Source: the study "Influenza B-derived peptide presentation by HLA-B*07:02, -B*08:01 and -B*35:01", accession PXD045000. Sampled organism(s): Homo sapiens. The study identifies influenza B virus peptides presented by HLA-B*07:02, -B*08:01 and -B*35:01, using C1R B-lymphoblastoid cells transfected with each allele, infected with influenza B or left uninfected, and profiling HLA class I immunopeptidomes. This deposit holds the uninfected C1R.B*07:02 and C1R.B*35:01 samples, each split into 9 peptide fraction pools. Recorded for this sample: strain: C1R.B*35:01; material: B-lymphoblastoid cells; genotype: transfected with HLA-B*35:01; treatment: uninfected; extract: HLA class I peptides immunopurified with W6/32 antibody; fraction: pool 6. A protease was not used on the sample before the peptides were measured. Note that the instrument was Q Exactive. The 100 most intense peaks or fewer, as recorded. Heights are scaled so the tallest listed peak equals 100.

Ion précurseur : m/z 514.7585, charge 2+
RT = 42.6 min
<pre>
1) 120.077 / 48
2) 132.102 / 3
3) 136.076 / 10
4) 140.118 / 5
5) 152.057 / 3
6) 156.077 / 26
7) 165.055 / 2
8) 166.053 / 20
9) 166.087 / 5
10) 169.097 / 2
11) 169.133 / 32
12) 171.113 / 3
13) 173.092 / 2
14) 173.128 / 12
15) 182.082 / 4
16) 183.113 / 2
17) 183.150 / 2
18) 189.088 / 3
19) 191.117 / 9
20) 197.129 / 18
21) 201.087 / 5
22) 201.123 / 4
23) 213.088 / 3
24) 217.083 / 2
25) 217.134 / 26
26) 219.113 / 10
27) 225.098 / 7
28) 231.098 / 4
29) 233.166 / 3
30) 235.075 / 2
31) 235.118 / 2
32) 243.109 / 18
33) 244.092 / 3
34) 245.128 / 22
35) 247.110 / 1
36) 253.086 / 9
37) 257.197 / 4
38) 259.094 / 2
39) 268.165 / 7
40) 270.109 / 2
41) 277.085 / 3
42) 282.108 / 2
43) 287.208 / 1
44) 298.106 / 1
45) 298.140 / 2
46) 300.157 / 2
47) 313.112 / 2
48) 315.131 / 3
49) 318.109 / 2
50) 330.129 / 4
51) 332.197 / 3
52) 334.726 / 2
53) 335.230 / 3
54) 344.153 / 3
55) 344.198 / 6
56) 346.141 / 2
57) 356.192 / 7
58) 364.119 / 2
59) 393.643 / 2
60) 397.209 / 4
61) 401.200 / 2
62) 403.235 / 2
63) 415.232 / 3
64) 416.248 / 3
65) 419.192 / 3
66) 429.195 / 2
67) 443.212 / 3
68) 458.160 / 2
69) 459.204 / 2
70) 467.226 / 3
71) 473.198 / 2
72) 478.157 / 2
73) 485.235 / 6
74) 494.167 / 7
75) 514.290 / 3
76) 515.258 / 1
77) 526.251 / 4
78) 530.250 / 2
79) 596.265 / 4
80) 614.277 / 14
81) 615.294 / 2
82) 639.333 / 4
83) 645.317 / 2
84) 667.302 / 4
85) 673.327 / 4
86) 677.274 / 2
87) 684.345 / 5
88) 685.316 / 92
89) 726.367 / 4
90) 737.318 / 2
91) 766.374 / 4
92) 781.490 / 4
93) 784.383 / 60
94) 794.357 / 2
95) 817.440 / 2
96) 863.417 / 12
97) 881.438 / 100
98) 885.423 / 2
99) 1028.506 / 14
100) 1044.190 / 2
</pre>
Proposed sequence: FPVAEELSH [0.99]
Monoisotopic mass: 1027.4975 Da; Explained intensity: 69%; Protein: Twisted gastrulation protein homolog 1 (TWSG1, Q9GZX9); Residues: 121-129
Assignments:
881.438	y8
685.316	y6
784.383	y7
169.133	internal-PV-CO
217.134	a2
156.077	y1
245.128	b2
243.109	y2
197.129	internal-PV
614.277	y5
1028.506	precursor
863.417	y8-H2O
173.128	internal-LS-CO
268.165	internal-PVA
356.192	y3
225.098	y2-H2O
485.235	y4
344.198	b3
201.087	internal-AE
201.123	internal-LS
526.251	internal-PVAEE
330.129	internal-AEE
596.265	y5-H2O
397.209	internal-PVAE
231.098	internal-EE-CO
639.333	internal-PVAEEL
673.327	b6
667.302	y6-H2O
766.374	y7-H2O
415.232	b4
467.226	y4-H2O
171.113	internal-VA
443.212	internal-AEEL
183.113	internal-LS-H2O
300.157	internal-VAE
173.092	internal-AE-CO
429.195	internal-VAEE
259.094	internal-EE